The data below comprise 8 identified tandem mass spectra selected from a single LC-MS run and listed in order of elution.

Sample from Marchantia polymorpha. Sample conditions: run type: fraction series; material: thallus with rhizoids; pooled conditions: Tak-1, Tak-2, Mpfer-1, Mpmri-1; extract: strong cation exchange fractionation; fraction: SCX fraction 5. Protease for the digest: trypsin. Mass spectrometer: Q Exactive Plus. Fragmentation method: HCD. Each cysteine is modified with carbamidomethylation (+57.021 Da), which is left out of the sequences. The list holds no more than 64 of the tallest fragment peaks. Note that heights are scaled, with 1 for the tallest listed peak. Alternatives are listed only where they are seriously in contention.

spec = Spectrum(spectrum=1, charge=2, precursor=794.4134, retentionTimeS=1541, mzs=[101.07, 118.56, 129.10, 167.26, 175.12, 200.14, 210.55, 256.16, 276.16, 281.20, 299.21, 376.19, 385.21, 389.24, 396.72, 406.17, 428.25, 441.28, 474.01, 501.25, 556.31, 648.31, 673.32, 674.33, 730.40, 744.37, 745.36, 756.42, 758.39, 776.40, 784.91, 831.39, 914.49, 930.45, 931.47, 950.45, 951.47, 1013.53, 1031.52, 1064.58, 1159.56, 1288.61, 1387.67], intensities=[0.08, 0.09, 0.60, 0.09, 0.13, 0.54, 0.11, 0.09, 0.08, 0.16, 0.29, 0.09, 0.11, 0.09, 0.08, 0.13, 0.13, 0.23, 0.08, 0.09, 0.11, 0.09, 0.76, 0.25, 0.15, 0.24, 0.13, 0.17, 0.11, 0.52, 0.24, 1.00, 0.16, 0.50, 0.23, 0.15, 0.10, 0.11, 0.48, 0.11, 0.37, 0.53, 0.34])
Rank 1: AKVEQTVSAPAENSR at M+1 (confident, 99%)
Modified residues: none | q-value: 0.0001
What each peak is: {"y(8)": 831.39, "y(6)": 673.32, "b(2)": 200.14, "y(12)": 1288.61, "y(9)": 930.45, "y(10)": 1031.52, "y(11)": 1159.56, "y(13)": 1387.67, "b(3)": 299.21, "y(7)": 744.37, "p-H2O 2+": 784.91, "b(7)": 756.42, "b(9)": 914.49, "b(3)-H2O": 281.20, "b(4)": 428.25, "y(1)": 175.12, "b(11)-H2O": 1064.58, "b(5)": 556.31, "y(14) 2+": 758.39, "y(3)": 376.19, "immonium Q": 101.07}

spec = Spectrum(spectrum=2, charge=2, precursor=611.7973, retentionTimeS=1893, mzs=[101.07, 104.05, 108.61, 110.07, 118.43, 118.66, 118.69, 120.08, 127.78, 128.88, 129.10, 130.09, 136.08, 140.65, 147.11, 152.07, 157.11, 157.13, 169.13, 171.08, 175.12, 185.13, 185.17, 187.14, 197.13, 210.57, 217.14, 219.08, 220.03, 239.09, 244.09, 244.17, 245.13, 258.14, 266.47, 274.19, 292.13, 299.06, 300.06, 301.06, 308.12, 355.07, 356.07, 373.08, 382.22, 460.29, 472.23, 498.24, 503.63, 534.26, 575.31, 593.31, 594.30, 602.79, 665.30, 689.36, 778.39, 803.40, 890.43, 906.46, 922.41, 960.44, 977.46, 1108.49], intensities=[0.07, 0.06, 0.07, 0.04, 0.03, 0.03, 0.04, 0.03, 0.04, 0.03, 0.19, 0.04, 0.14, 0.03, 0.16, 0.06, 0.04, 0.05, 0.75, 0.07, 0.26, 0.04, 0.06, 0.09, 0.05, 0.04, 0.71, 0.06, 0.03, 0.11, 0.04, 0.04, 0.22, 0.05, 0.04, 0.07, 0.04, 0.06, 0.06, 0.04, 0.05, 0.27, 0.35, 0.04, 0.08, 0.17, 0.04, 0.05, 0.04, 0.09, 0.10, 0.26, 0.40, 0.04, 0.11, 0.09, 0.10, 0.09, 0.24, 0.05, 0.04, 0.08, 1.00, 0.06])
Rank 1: LMSSNNDSVVR at M+1 (confident, 99%)
Modified residues: none | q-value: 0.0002
What each peak is: {"y(9)": 977.46, "a(2)": 217.14, "y(1)": 175.12, "y(8)": 890.43, "b(2)": 245.13, "y(4)": 460.29, "y(5)": 575.31, "y(7)": 803.40, "y(6)": 689.36, "y(9)-NH3": 960.44, "y(2)": 274.19, "y(10)": 1108.49, "immonium M": 104.05, "int MS": 219.08, "p-NH3 2+": 602.79, "y(1)-H2O": 157.11}

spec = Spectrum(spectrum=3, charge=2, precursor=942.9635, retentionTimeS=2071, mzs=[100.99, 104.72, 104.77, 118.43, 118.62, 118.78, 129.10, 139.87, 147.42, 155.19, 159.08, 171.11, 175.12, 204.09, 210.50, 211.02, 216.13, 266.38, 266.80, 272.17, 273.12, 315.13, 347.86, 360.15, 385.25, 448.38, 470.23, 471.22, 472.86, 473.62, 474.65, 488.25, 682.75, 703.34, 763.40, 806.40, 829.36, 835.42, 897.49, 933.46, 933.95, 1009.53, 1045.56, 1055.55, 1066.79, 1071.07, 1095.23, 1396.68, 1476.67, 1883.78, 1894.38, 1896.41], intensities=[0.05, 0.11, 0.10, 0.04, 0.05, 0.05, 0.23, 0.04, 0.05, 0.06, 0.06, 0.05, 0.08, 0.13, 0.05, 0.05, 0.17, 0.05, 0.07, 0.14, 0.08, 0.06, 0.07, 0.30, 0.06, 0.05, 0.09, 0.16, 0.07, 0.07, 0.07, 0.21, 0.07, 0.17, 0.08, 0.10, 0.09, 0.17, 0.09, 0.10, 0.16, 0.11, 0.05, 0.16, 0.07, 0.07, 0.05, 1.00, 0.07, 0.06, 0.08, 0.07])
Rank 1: TGNSKPEDSAQNGAAALPR at M+1 (confident, 99%)
Modified residues: none | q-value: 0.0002
What each peak is: {"y(14)": 1396.68, "b(4)": 360.15, "b(5)": 488.25, "int SK": 216.13, "p-NH3 2+": 933.95, "y(11)": 1055.55, "b(5)-NH3": 471.22, "y(2)": 272.17, "y(16) 2+": 806.40, "p-H2O 2+": 933.46, "y(9)": 897.49, "b(5)-H2O": 470.23, "b(8)": 829.36, "b(3)": 273.12, "y(1)": 175.12, "b(2)": 159.08, "y(3)": 385.25}

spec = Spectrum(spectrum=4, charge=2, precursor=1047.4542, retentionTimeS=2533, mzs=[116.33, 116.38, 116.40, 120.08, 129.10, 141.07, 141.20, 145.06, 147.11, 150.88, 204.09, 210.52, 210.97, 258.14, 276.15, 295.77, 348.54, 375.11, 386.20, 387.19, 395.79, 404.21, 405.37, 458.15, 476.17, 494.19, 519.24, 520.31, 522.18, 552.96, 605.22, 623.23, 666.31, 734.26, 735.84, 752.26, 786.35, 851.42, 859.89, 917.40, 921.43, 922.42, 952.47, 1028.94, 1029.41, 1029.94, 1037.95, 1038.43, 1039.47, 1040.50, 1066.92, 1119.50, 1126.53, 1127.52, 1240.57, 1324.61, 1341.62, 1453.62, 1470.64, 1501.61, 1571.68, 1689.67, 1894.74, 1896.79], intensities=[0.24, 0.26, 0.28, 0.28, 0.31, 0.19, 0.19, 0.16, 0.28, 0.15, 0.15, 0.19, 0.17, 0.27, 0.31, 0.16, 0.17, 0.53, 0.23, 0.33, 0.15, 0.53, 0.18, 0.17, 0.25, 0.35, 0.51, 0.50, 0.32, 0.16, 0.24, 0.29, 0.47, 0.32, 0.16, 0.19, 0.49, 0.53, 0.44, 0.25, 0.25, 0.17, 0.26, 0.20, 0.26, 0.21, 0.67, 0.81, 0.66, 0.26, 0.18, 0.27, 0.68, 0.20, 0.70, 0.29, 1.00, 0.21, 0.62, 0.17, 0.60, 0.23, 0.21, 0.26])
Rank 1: GSDDFTETNSSTGKFDQEK at M+1 (confident, 99%)
Modified residues: none | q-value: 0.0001
What each peak is: {"y(12)": 1341.62, "p-NH3 2+": 1038.43, "y(11)": 1240.57, "y(10)": 1126.53, "p-H2O 2+": 1037.95, "b(4)": 375.11, "y(7)": 851.42, "y(3)": 404.21, "y(4)": 519.24, "y(14) 2+": 786.35, "y(5)": 666.31, "y(15) 2+": 859.89, "a(5)": 494.19, "y(3)-NH3": 387.19, "b(5)": 522.18, "b(7)-H2O": 734.26, "y(2)": 276.15, "y(1)-H2O": 129.10, "b(6)": 623.23, "y(12)-NH3": 1324.61, "immonium F": 120.08, "y(1)": 147.11, "y(2)-H2O": 258.14, "y(8)": 952.47, "y(16) 2+": 917.40, "b(6)-H2O": 605.22, "b(16)": 1689.67, "y(3)-H2O": 386.20, "y(13)-NH3": 1453.62, "b(7)": 752.26, "b(2)": 145.06, "y(13) 2+": 735.84}

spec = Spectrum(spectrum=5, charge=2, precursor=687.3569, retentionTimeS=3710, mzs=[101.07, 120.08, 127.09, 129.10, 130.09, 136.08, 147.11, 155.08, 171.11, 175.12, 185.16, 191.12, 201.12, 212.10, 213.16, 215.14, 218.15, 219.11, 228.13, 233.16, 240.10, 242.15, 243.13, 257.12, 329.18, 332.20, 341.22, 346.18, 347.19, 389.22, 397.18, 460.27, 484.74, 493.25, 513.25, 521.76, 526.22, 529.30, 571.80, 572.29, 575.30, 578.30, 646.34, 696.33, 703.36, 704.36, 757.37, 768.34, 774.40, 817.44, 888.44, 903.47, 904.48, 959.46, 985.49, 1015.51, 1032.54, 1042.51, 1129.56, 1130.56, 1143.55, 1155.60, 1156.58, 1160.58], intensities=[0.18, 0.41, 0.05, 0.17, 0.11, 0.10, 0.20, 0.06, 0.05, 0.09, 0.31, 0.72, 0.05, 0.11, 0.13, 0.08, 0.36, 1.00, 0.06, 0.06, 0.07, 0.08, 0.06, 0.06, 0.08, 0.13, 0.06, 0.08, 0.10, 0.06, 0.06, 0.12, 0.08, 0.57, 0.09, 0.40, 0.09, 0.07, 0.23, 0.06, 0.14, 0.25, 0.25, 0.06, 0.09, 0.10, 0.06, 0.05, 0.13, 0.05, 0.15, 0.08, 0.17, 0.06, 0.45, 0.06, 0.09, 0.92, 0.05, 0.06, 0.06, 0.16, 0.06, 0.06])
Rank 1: AFLGPNQADIEAK (confident, 99%)
Modified residues: none | Precursor mass error: +0.4 ppm | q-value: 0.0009
What each peak is: {"b(2)": 219.11, "y(10)": 1042.51, "a(2)": 191.12, "y(9) 2+": 493.25, "y(9)": 985.49, "immonium F": 120.08, "y(10) 2+": 521.76, "y(2)": 218.15, "y(11) 2+": 578.30, "y(6)": 646.34, "y(1)": 147.11, "immonium Q": 101.07, "y(1)-H2O": 129.10, "y(11)": 1155.60, "y(8)": 888.44, "y(5)": 575.30, "y(7)": 774.40, "b(3)": 332.20, "y(4)": 460.27, "y(1)-NH3": 130.09, "int PN": 212.10, "y(3)": 347.19, "y(10)-NH3 2+": 513.25, "int PNQAD": 526.22, "y(9)-NH3 2+": 484.74, "int IE-CO": 215.14, "y(3)-H2O": 329.18, "int IE": 243.13, "b(4)": 389.22, "int GP": 155.08, "int GPNQ": 397.18, "y(7)-NH3": 757.37, "int LG": 171.11, "int GP-CO": 127.09, "y(2)-NH3": 201.12}

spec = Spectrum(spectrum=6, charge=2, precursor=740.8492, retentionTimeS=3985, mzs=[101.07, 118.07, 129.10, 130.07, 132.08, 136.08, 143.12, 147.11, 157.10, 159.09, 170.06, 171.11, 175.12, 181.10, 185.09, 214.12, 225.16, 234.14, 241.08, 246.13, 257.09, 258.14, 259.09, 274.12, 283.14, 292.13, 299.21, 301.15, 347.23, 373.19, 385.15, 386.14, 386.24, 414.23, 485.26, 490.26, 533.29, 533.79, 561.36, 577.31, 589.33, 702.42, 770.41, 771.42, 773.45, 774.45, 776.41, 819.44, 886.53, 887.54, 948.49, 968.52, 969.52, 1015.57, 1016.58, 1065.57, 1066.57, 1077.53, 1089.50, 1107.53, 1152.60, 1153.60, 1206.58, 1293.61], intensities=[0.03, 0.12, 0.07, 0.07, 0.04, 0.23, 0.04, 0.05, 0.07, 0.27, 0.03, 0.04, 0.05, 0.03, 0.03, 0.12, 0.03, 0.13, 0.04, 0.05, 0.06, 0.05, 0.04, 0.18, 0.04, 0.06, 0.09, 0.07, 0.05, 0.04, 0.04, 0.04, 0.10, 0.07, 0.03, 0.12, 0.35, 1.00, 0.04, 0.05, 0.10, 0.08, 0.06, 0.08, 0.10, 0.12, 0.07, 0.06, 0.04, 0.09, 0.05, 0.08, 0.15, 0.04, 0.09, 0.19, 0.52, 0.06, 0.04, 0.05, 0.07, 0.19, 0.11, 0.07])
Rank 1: WSEEEEETLISK at M+1 (confident, 99%)
Modified residues: none | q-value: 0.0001
What each peak is: {"immonium W": 159.09, "b(2)": 274.12, "y(2)": 234.14, "y(10)": 1206.58, "y(1)-H2O": 129.10, "y(11)": 1293.61, "y(7)": 819.44, "y(9)": 1077.53, "y(8)": 948.49, "y(1)": 147.11, "y(3)": 347.23, "a(2)": 246.13, "b(3)-H2O": 385.15, "y(5)": 561.36}

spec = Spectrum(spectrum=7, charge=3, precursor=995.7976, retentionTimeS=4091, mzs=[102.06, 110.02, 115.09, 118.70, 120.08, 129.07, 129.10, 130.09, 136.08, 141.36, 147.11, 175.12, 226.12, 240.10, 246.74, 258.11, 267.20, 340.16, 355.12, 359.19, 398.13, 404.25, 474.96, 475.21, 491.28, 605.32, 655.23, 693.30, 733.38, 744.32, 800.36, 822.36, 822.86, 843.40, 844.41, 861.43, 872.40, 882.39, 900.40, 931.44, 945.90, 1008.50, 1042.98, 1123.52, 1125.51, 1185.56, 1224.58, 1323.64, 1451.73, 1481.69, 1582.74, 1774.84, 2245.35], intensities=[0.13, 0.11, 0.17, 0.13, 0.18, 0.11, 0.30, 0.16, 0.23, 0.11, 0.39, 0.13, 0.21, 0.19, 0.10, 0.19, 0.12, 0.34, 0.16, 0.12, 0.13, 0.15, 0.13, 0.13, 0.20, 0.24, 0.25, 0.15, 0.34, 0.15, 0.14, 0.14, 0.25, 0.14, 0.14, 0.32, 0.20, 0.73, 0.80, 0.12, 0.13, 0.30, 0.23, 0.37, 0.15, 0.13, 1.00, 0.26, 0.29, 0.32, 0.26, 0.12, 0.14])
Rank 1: EQN(+0.98)GNEKVPQNYTGTVTDFQQNSSGIK at M+1 (fairly confident, 85%) / other (doubtful, 15%)
Modified residues: deamidation on N3
What each peak is: {"y(11)": 1224.58, "b(8)": 900.40, "b(8)-H2O": 882.39, "y(1)": 147.11, "y(10)": 1123.52, "int PQN": 340.16, "y(7)": 733.38, "y(14)": 1481.69, "y(8)": 861.43, "y(1)-H2O": 129.10, "y(9)": 1008.50, "y(12)": 1323.64, "y(15)": 1582.74, "b(6)-H2O": 655.23, "b(15)-NH3 2+": 822.86, "y(6)": 605.32, "immonium Y": 136.08, "y(19) 2+": 1042.98, "int PQ": 226.12, "b(16)-NH3 2+": 872.40, "y(5)": 491.28, "b(2)": 258.11, "b(2)-H2O": 240.10, "immonium F": 120.08, "y(1)-NH3": 130.09, "b(3)-H2O": 355.12, "b(10)": 1125.51, "y(4)": 404.25, "b(12)-NH3 2+": 693.30, "b(15)-H2O 2+": 822.36, "y(8)-NH3": 844.41, "a(1)": 102.06}

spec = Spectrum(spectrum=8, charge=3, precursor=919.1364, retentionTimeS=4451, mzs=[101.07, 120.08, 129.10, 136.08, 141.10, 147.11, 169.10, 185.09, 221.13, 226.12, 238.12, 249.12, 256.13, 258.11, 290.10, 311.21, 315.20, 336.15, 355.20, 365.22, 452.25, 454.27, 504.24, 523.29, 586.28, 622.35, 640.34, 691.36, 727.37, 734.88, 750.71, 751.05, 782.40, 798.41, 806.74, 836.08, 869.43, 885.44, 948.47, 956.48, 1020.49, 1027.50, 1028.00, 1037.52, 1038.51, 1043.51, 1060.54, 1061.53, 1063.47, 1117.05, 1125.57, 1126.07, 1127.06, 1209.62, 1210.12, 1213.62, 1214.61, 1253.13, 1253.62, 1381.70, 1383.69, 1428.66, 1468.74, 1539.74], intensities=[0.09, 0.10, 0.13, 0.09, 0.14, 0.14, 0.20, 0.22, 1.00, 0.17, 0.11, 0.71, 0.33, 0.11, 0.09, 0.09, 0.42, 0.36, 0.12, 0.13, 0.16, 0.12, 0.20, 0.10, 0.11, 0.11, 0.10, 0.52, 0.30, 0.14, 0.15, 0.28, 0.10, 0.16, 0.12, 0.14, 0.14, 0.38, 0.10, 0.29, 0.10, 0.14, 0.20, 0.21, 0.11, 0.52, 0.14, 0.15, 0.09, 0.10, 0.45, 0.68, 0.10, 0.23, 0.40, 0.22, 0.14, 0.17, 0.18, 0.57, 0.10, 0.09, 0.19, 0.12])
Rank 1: TFSPAPVSAVQEASPAGLSASASSTHPAK at M+2 (confident, 99%)
Modified residues: none | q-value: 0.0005
What each peak is: {"a(2)": 221.13, "b(2)": 249.12, "y(24) 2+ M+1": 1126.07, "y(15)": 1381.70, "y(11)": 1043.51, "y(15) 2+": 691.36, "y(24) 2+": 1125.57, "y(3)": 315.20, "y(26) 2+ M+1": 1210.12, "y(9)": 885.44, "b(3)": 336.15, "int SPA": 256.13, "y(7)": 727.37, "y(10)": 956.48, "y(26) 2+": 1209.62, "y(13)": 1213.62, "int SP": 185.09, "int PA": 169.10, "y(22) 2+ M+1": 1028.00, "b(5)": 504.24, "y(16)": 1468.74, "int PAG": 226.12, "y(27) 2+": 1253.13, "y(8)": 798.41, "y(1)": 147.11, "y(22) 2+": 1027.50, "int PA-CO": 141.10, "y(16) 2+": 734.88, "b(12)": 1214.61, "y(1)-H2O": 129.10, "int PAPV": 365.22, "int PVSAV": 454.27, "int APVS": 355.20, "y(26) 3+": 806.74, "int SPA-H2O": 238.12, "int QE": 258.11, "immonium F": 120.08, "y(24)-NH3 2+": 1117.05, "y(20) 2+": 948.47, "int PAPVSA": 523.29, "y(6)": 640.34, "immonium Q": 101.07}